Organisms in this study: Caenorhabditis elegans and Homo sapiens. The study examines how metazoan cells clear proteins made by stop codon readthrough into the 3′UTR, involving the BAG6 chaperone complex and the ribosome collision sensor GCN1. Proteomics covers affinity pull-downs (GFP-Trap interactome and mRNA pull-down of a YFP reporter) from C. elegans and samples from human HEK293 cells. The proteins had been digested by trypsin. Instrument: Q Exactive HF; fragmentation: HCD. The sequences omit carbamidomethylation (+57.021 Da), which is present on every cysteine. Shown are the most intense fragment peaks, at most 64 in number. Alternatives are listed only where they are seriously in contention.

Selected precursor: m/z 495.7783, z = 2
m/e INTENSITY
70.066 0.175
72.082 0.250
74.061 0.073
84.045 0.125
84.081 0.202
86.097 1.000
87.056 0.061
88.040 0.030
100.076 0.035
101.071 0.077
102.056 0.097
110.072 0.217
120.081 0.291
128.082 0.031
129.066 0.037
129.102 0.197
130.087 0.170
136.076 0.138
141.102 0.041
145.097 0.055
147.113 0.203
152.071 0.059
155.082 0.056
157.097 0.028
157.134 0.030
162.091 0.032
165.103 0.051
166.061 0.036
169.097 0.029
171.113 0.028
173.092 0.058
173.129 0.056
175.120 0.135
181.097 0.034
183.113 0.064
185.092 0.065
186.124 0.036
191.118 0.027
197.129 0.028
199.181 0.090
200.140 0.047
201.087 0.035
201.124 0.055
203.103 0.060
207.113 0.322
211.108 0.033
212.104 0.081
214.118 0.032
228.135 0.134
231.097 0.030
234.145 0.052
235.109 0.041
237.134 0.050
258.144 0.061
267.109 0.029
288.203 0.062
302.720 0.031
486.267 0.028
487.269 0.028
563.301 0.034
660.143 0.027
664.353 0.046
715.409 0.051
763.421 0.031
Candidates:
1. INVTTDISK 0.70
2. NILSDTLSK 0.25
Observed mass: 989.542 Da
Peak assignments (first sequence): 147.113 y1, 234.145 y2, 563.301 y5, 664.353 y6, 763.421 y7, 228.135 b2, 129.102 y1-H2O, 130.087 y1-NH3, 211.108 b2-NH3, 200.140 a2, 487.269 parent-NH3^2, 72.082 V immonium, 74.061 T immonium, 84.081 K-NH3 immonium, 86.097 L/I immonium, 87.056 N immonium, 88.040 D immonium